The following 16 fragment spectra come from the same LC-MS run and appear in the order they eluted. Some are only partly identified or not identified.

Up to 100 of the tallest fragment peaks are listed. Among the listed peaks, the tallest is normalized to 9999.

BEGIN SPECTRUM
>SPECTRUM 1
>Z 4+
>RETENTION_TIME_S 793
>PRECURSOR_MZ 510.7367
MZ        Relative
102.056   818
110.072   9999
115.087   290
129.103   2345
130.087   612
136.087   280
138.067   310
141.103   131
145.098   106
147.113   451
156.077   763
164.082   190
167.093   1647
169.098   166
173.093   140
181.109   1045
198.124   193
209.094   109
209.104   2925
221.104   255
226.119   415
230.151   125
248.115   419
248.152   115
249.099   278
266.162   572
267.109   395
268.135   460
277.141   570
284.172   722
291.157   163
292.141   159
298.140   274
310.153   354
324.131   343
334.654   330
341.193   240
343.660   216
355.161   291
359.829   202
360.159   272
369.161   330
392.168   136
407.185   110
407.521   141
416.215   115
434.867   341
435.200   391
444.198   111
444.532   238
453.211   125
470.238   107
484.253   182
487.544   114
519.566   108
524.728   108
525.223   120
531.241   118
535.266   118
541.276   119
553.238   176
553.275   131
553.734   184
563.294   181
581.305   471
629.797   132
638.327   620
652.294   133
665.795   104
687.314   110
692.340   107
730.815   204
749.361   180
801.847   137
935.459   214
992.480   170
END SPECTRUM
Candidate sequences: no peptide assigned

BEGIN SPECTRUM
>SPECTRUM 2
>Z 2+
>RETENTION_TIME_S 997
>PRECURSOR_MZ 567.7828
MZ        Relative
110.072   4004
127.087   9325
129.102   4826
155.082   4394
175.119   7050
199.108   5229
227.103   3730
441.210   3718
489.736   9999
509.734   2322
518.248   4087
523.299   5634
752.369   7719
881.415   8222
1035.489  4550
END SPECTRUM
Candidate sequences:
1. VGPENDK(cam)YR (70%)
Ions assigned:
m/z 489.736: y7(2+)
m/z 127.087: GP-CO internal
m/z 881.415: y6
m/z 752.369: y5
m/z 175.119: y1
m/z 523.299: y3
m/z 199.108: PE-CO internal
m/z 129.102: a2
m/z 1035.489: y8
m/z 155.082: GP internal
m/z 518.248: y8(2+)
m/z 227.103: PE internal
m/z 441.210: y6(2+)
m/z 509.734: y8-NH3(2+)

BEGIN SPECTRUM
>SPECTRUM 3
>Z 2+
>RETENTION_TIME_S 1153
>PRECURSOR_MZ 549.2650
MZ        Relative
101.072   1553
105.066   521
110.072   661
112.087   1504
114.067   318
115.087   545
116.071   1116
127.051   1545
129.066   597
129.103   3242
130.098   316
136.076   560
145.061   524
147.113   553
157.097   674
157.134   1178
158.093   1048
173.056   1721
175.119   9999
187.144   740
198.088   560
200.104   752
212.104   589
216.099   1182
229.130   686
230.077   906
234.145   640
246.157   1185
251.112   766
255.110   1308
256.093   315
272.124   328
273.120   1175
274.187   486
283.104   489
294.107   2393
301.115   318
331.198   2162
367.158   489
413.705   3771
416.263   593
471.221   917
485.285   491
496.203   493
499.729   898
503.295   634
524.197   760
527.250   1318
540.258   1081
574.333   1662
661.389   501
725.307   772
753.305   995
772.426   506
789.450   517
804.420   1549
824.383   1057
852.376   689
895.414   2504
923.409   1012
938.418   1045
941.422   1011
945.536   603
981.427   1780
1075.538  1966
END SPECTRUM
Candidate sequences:
1. VGDTEASAVAR with a sodium ion in place of a proton (+21.982 Da) (unlocalised) (90%)
Ions assigned:
m/z 175.119: y1
m/z 129.103: a2
m/z 895.414: a10
m/z 294.107: b3
m/z 981.427: y10-NH3
m/z 574.333: y6
m/z 804.420: y8
m/z 112.087: Imm-R-NH3
m/z 246.157: y2
m/z 540.258: precursor-H2O(2+)
m/z 824.383: a9
m/z 158.093: y1-NH3
m/z 923.409: b10
m/z 753.305: b8
m/z 471.221: y9(2+)
m/z 499.729: y10(2+)
m/z 725.307: a8
m/z 524.197: b5
m/z 852.376: b9
m/z 229.130: y2-NH3
m/z 157.097: b2
m/z 503.295: y5
m/z 416.263: y4
m/z 496.203: a5
m/z 485.285: y5-H2O

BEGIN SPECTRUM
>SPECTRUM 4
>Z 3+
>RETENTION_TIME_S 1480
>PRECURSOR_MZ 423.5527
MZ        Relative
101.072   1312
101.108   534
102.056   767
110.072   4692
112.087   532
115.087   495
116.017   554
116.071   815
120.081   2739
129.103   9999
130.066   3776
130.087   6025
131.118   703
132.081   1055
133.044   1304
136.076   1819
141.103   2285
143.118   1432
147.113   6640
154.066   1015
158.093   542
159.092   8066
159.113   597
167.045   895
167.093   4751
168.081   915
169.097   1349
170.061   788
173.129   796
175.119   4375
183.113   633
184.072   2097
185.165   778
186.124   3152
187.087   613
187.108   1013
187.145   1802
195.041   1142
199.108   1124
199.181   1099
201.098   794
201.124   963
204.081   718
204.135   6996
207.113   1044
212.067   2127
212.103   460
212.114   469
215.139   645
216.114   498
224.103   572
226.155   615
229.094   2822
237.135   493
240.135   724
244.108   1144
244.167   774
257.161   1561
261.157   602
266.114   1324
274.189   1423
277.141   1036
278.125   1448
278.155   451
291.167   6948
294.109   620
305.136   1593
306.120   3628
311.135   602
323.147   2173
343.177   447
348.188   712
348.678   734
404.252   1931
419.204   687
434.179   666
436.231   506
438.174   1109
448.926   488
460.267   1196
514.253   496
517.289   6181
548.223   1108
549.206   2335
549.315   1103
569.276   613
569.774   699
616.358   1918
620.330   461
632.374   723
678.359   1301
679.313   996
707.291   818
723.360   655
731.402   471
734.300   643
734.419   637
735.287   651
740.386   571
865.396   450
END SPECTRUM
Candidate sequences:
1. IQH(cam)QDWLSGK (60%)
2. (cam)-IQHQDWLSGK (15%)
The doubt is over which residue is modified.
Ions assigned (first sequence):
m/z 129.103: y1-H2O
m/z 159.092: Imm-W
m/z 204.135: y2
m/z 291.167: y3
m/z 147.113: y1
m/z 130.087: y1-NH3
m/z 110.072: Imm-H
m/z 186.124: y2-H2O
m/z 404.252: y4
m/z 101.072: Imm-Q
m/z 438.174: H(cam)QD internal
m/z 187.108: y2-NH3
m/z 679.313: b5
m/z 569.774: y9-NH3(2+)
m/z 419.204: b3-NH3
m/z 569.276: y9-H2O(2+)
m/z 101.108: Imm-K
m/z 436.231: b3
m/z 514.253: y8(2+)
m/z 865.396: b6

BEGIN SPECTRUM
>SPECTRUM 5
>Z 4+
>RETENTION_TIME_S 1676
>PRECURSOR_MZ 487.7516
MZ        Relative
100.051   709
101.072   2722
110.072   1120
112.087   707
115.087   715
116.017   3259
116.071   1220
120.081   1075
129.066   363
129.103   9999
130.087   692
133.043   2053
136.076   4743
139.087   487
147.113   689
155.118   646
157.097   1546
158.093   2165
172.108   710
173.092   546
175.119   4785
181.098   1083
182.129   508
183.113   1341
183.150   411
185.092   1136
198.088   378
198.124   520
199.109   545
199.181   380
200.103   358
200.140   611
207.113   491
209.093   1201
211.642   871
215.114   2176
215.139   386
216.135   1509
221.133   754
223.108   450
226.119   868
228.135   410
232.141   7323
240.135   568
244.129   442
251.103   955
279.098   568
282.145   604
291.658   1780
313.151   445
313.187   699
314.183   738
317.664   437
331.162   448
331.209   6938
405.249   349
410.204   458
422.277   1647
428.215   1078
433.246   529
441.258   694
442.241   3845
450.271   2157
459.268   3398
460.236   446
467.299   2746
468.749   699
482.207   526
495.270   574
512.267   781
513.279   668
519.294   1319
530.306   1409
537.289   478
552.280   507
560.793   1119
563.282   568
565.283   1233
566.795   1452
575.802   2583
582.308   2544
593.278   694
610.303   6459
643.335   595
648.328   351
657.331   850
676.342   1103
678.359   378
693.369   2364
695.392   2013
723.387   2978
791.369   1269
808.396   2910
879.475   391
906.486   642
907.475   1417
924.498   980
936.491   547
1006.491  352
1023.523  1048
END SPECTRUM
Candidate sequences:
1. KDHRDNLEFFLSNVGR via the M+1 peak (25%)
2. KDHRDNLEFFLSN(deam)VGR (20%)
3. KDHRDN(deam)LEFFLSNVGR (5%)
The extra dalton could be deamidation or an isotope peak.
Ions assigned (first sequence):
m/z 232.141: y2
m/z 331.209: y3
m/z 175.119: y1
m/z 215.114: y2-NH3
m/z 158.093: y1-NH3
m/z 216.135: a2
m/z 110.072: Imm-H
m/z 120.081: Imm-F
m/z 226.119: b2-H2O
m/z 314.183: y3-NH3
m/z 112.087: Imm-R-NH3
m/z 537.289: b4
m/z 244.129: b2

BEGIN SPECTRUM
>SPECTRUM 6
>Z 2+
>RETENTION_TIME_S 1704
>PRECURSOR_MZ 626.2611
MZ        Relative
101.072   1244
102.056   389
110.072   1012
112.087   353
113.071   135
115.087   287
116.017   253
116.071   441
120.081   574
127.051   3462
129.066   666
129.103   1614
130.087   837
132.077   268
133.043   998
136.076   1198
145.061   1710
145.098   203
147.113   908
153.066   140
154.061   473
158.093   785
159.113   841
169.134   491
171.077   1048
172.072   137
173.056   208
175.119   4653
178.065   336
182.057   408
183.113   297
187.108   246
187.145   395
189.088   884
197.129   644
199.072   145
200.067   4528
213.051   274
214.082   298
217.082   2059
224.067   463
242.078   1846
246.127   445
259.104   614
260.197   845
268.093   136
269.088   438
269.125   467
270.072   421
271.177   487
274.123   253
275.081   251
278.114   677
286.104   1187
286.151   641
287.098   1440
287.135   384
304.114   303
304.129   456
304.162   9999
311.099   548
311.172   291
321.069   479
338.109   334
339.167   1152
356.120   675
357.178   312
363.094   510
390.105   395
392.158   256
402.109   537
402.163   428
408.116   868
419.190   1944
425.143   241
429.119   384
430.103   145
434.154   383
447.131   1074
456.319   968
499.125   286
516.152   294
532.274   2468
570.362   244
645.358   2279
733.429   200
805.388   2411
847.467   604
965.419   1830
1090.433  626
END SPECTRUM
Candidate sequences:
1. (cam)-DNC(cam)C(cam)ILDER (75%)
2. D(cam)NC(cam)C(cam)ILDER (15%)
The doubt is over which residue is modified.
Ions assigned (first sequence):
m/z 304.162: y2
m/z 175.119: y1
m/z 532.274: y4
m/z 805.388: y6
m/z 645.358: y5
m/z 419.190: y3
m/z 965.419: y7
m/z 145.061: a1
m/z 287.098: b2
m/z 447.131: b3
m/z 133.043: Imm-C(cam)
m/z 158.093: y1-NH3
m/z 286.151: y2-H2O
m/z 259.104: a2
m/z 321.069: C(cam)C(cam) internal
m/z 246.127: C(cam)I-CO internal
m/z 269.088: b2-H2O
m/z 402.163: y3-NH3
m/z 270.072: b2-NH3
m/z 102.056: Imm-E
m/z 429.119: b3-H2O
m/z 287.135: y2-NH3
m/z 434.154: C(cam)C(cam)I internal
m/z 112.087: Imm-R-NH3
m/z 274.123: C(cam)I internal
m/z 275.081: NC(cam) internal
m/z 173.056: b1
m/z 430.103: b3-NH3

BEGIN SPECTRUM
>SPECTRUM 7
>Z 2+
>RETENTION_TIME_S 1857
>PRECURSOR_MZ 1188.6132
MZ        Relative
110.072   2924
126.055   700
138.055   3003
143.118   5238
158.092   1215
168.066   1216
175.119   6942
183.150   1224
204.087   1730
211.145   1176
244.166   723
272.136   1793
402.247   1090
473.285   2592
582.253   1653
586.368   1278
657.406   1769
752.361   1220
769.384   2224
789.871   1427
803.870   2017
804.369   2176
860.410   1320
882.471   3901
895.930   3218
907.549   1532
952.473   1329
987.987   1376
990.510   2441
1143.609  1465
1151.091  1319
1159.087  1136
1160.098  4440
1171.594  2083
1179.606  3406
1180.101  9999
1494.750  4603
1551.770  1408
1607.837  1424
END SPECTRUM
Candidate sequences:
1. LPE(cam)SERLPC(cam)SENHLALALNR (55%)
2. LPESE(cam)RLPC(cam)SENHLALALNR (10%)
3. (cam)-LPESERLPC(cam)SENHLALALNR (10%)
The doubt is over which residue is modified.
Ions assigned (first sequence):
m/z 1180.101: precursor-NH3(2+)
m/z 175.119: y1
m/z 1494.750: y13
m/z 882.471: b7
m/z 1179.606: precursor-H2O(2+)
m/z 895.930: b15(2+)
m/z 110.072: Imm-H
m/z 473.285: y4
m/z 990.510: y17(2+)
m/z 769.384: b6
m/z 804.369: b13(2+) isotope
m/z 803.870: b13(2+)
m/z 272.136: y2-NH3
m/z 657.406: y6
m/z 907.549: y8
m/z 1607.837: y14
m/z 987.987: b17(2+)
m/z 952.473: b16(2+)
m/z 860.410: b14(2+)
m/z 586.368: y5
m/z 183.150: a2
m/z 752.361: b6-NH3
m/z 158.092: y1-NH3
m/z 211.145: b2
m/z 402.247: y3

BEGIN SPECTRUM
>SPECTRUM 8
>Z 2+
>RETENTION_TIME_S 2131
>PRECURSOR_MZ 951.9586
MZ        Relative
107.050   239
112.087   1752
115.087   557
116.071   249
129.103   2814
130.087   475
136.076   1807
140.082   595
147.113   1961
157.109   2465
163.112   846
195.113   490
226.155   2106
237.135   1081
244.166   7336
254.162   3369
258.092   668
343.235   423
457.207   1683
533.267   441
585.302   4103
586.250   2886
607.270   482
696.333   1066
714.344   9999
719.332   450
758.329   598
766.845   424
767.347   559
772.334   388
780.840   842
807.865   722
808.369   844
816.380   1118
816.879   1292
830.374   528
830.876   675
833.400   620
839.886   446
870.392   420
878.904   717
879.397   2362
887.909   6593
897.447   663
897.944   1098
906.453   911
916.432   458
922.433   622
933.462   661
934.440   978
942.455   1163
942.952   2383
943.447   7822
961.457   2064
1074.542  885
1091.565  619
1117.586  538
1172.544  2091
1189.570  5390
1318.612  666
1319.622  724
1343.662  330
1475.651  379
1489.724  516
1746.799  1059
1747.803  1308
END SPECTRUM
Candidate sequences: none found

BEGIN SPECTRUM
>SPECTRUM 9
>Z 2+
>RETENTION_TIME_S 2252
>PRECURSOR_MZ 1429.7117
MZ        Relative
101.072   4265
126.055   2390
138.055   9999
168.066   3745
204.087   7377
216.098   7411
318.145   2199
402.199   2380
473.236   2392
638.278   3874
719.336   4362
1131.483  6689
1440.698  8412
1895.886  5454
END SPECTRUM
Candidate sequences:
1. YTASSQVLLPSGDVPLVC(cam)TVNHSN(deam)GNK (20%)
2. YTASSQVLLPSGDVPLVC(cam)TVNHSNGN(deam)K (20%)
3. YTASSQVLLPSGDVPLVC(cam)TVN(deam)HSNGNK (15%)
The doubt is over which residue is modified.
Ions assigned (first sequence):
m/z 1440.698: y13
m/z 216.098: SQ internal
m/z 1131.483: y10
m/z 1895.886: y18
m/z 719.336: b7-H2O
m/z 101.072: Imm-Q
m/z 638.278: b6
m/z 402.199: SSQV internal
m/z 318.145: b3-H2O

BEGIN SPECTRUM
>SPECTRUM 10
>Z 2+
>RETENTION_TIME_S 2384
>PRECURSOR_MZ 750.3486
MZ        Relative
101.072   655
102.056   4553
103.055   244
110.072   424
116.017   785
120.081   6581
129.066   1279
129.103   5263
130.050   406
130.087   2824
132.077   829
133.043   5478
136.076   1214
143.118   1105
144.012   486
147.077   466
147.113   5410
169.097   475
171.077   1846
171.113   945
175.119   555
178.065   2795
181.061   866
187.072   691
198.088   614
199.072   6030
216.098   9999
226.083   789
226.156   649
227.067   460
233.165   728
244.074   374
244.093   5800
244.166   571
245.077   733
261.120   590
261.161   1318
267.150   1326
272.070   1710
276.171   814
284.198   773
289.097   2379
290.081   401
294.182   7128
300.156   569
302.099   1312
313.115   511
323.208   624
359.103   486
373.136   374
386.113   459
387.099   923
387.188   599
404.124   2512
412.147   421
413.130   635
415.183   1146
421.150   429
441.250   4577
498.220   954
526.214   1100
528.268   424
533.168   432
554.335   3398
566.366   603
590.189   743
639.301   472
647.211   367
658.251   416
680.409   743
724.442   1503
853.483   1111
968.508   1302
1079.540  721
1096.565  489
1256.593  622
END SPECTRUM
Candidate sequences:
1. GE(cam)C(cam)QDEGILFFK (40%)
2. (cam)-GEC(cam)QDEGILFFK (30%)
The doubt is over which residue is modified.
Ions assigned (first sequence):
m/z 216.098: a2
m/z 294.182: y2
m/z 120.081: Imm-F
m/z 244.093: b2
m/z 133.043: Imm-C(cam)
m/z 147.113: y1
m/z 129.103: y1-H2O
m/z 441.250: y3
m/z 102.056: Imm-E
m/z 554.335: y4
m/z 130.087: y1-NH3
m/z 404.124: b3
m/z 289.097: C(cam)Q internal
m/z 724.442: y6
m/z 261.161: LF internal
m/z 302.099: DEG internal
m/z 968.508: y8
m/z 415.183: DEGI internal
m/z 853.483: y7
m/z 143.118: GI-CO internal
m/z 171.113: GI internal
m/z 276.171: y2-H2O
m/z 226.083: b2-H2O
m/z 284.198: GIL internal
m/z 590.189: E(cam)C(cam)QD internal
m/z 245.077: DE internal
m/z 233.165: LF-CO internal
m/z 1079.540: y9-NH3
m/z 187.072: EG internal
m/z 101.072: Imm-Q
m/z 1256.593: y10
m/z 300.156: EGI internal
m/z 1096.565: y9
m/z 227.067: DE-H2O internal
m/z 386.113: b3-H2O
m/z 533.168: C(cam)QDE internal
m/z 373.136: QDE internal
m/z 647.211: b5

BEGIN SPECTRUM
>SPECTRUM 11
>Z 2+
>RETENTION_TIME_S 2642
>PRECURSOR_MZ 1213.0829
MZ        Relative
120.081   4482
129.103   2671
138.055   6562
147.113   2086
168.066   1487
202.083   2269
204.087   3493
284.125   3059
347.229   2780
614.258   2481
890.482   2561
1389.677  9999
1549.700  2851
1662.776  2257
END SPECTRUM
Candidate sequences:
1. EATFNSLLC(cam)PSDAEVSDQ(deam)LSLK (80%)
Ions assigned:
m/z 1389.677: y13
m/z 120.081: Imm-F
m/z 284.125: b3-H2O
m/z 1549.700: y14
m/z 347.229: y3
m/z 129.103: y1-H2O
m/z 890.482: y8
m/z 202.083: NS internal
m/z 1662.776: y15
m/z 147.113: y1

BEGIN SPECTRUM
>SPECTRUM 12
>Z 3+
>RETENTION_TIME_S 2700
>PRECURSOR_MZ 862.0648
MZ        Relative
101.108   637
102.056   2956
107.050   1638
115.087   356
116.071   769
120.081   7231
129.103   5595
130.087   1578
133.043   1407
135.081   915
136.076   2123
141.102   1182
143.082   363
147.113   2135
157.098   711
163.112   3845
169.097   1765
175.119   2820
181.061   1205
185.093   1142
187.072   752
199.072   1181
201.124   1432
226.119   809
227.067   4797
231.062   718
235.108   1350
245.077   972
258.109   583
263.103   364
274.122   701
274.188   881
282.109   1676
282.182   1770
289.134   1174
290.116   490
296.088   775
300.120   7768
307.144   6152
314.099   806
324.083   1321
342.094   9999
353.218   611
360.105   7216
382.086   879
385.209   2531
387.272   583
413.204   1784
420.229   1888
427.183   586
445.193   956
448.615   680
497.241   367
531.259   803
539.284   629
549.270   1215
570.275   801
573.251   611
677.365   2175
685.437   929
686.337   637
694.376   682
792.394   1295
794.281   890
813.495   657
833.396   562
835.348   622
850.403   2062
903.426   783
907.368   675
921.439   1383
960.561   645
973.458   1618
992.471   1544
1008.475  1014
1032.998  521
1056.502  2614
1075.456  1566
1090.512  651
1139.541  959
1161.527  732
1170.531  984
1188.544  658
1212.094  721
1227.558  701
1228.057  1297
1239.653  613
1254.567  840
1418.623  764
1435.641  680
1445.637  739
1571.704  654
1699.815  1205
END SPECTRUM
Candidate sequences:
1. EDDLPSDLPALAADFAEDKEIC(cam)K plus a sodium ion in place of a proton (+21.982 Da), site not determined (90%)
Ions assigned:
m/z 342.094: b3-H2O
m/z 120.081: Imm-F
m/z 360.105: b3
m/z 307.144: y2
m/z 129.103: y1-H2O
m/z 227.067: b2-H2O
m/z 102.056: a1
m/z 1056.502: y19(2+)
m/z 677.365: y5
m/z 147.113: y1
m/z 420.229: y3
m/z 413.204: DLPS internal
m/z 282.182: LPA internal
m/z 169.097: PA internal
m/z 130.087: y1-NH3
m/z 1075.456: b10
m/z 992.471: y8
m/z 133.043: Imm-C(cam)
m/z 921.439: y7
m/z 235.108: DF-CO internal
m/z 792.394: y6
m/z 549.270: y4
m/z 141.102: PA-CO internal
m/z 289.134: y2-H2O
m/z 185.093: PS internal
m/z 1170.531: b11-H2O
m/z 245.077: b2
m/z 1139.541: y9
m/z 794.281: b7
m/z 1254.567: y10
m/z 531.259: y4-H2O
m/z 570.275: y9(2+)
m/z 903.426: y7-H2O
m/z 187.072: AD internal
m/z 1445.637: b14
m/z 231.062: DD internal
m/z 157.098: PS-CO internal
m/z 274.122: IC(cam) internal
m/z 907.368: b8
m/z 1188.544: b11
m/z 101.108: Imm-K
m/z 539.284: PALAAD internal
m/z 353.218: PALA internal
m/z 258.109: AAD internal
m/z 290.116: y2-NH3
m/z 263.103: DF internal
m/z 143.082: AA internal
m/z 115.087: AA-CO internal

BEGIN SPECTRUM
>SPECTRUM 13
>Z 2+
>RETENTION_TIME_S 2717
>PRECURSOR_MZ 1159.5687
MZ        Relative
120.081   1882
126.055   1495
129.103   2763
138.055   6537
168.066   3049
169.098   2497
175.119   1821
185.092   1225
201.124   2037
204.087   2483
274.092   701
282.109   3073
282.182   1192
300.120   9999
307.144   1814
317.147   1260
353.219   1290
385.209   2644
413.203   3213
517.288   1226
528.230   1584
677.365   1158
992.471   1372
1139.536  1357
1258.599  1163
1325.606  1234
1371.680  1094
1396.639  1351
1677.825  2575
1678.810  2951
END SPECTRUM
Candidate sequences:
1. DLPSDLPALAADFAEDKEIC(cam)K (90%)
Ions assigned:
m/z 300.120: PSD internal
m/z 413.203: b4
m/z 282.109: PSD-H2O internal
m/z 129.103: y1-H2O
m/z 385.209: a4
m/z 1677.825: y15
m/z 201.124: a2
m/z 120.081: Imm-F
m/z 307.144: y2
m/z 528.230: b5
m/z 992.471: y8
m/z 1139.536: y9
m/z 1396.639: y12
m/z 353.219: PALA internal
m/z 1325.606: y11
m/z 282.182: LPA internal
m/z 677.365: y5

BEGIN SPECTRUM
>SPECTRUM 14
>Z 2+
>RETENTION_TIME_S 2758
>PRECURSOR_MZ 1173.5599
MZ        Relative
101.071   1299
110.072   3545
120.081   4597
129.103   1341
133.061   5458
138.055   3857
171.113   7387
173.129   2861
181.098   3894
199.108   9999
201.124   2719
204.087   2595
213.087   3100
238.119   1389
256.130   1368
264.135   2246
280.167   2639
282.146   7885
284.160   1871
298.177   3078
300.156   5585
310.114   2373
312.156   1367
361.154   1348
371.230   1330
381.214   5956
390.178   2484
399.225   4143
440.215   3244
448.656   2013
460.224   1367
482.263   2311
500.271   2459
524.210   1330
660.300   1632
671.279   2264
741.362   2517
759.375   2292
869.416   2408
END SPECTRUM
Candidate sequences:
1. TPTVTC(cam)VVVDVGHDFPDVQFN (90%)
Ions assigned:
m/z 199.108: b2
m/z 282.146: b3-H2O
m/z 171.113: a2
m/z 381.214: b4-H2O
m/z 300.156: b3
m/z 133.061: y1
m/z 120.081: Imm-F
m/z 399.225: b4
m/z 181.098: b2-H2O
m/z 110.072: Imm-H
m/z 440.215: PDVQ internal
m/z 213.087: PD internal
m/z 298.177: PTV internal
m/z 173.129: TV-CO internal
m/z 201.124: TV internal
m/z 280.167: PTV-H2O internal
m/z 741.362: b7-H2O
m/z 390.178: y3-H2O
m/z 500.271: b5
m/z 310.114: GHD internal
m/z 482.263: b5-H2O
m/z 759.375: b7
m/z 660.300: b6
m/z 312.156: PDV internal
m/z 460.224: VTC(cam)V internal
m/z 361.154: VTC(cam) internal
m/z 371.230: a4
m/z 101.071: Imm-Q

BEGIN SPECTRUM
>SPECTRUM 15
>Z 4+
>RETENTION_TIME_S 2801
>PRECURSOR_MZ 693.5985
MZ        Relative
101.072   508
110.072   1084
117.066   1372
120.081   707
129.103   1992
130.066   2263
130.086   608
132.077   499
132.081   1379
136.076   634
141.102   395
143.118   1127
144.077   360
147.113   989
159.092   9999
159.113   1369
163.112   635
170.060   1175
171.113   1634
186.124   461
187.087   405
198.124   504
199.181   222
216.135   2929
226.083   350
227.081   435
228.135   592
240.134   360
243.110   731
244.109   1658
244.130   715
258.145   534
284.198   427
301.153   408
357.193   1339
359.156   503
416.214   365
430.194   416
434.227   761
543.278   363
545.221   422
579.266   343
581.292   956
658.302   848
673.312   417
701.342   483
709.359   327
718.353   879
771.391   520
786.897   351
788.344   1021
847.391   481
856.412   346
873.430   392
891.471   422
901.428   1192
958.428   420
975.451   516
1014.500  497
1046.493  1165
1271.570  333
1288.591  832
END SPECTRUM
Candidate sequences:
1. (cam)-SVDGKEDLIWGLLNQAQEHFGTEK (70%)
Ions assigned:
m/z 159.092: Imm-W
m/z 216.135: a2
m/z 130.066: y2-NH3(2+)
m/z 129.103: y1-H2O
m/z 244.109: WG internal
m/z 171.113: GL internal
m/z 117.066: a1
m/z 357.193: IWG internal
m/z 901.428: b8
m/z 1046.493: y9
m/z 143.118: GL-CO internal
m/z 110.072: Imm-H
m/z 788.344: b7
m/z 147.113: y1
m/z 581.292: y5
m/z 718.353: y6
m/z 1288.591: y11
m/z 434.227: y4
m/z 243.110: NQ internal
m/z 244.130: b2
m/z 120.081: Imm-F
m/z 130.086: y1-NH3
m/z 228.135: LN internal
m/z 258.145: y2-H2O
m/z 975.451: y8
m/z 101.072: Imm-Q
m/z 359.156: b3
m/z 1014.500: b9
m/z 701.342: y12(2+)
m/z 847.391: y7
m/z 186.124: GK internal
m/z 284.198: GLL internal
m/z 958.428: y8-NH3
m/z 673.312: b6
m/z 430.194: DGKE internal
m/z 301.153: DGK internal
m/z 873.430: a8
m/z 416.214: y4-H2O
m/z 579.266: y10-NH3(2+)
m/z 1271.570: y11-NH3

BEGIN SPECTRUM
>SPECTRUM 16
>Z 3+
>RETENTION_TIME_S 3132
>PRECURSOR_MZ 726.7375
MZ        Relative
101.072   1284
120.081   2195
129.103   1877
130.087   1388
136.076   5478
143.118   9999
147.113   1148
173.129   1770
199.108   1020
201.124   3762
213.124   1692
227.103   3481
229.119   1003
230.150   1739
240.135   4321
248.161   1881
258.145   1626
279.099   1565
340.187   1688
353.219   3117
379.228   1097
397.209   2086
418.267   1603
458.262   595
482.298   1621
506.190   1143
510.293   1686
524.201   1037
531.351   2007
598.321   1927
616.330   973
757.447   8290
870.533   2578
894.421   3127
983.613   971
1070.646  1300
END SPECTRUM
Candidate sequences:
1. (cam)-LSISGTYDLTSILPELGITK (70%)
Ions assigned:
m/z 143.118: a1
m/z 757.447: y7
m/z 136.076: Imm-Y
m/z 240.135: b2-H2O
m/z 201.124: y4-NH3(2+)
m/z 227.103: PE internal
m/z 894.421: b8
m/z 353.219: b3-H2O
m/z 870.533: y8
m/z 397.209: PELG internal
m/z 531.351: y5
m/z 598.321: b6-H2O
m/z 248.161: y2
m/z 129.103: y1-H2O
m/z 230.150: a2
m/z 340.187: LPE internal
m/z 510.293: PELGI internal
m/z 258.145: b2
m/z 418.267: y4
m/z 279.099: YD internal
m/z 130.087: y1-NH3
m/z 1070.646: y10
m/z 147.113: y1
m/z 379.228: y7(2+)
m/z 199.108: PE-CO internal
m/z 229.119: DL internal
m/z 616.330: b6
m/z 983.613: y9
m/z 458.262: b4

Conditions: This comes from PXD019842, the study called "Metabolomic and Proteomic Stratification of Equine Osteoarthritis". The sample was prepared from Equus caballus. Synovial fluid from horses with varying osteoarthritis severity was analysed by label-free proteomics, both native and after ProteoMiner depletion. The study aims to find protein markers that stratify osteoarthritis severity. Recorded for this sample: material: synovial fluid; extract: native (no depletion). Digestion of the proteins employed trypsin. Instrument used: Q Exactive.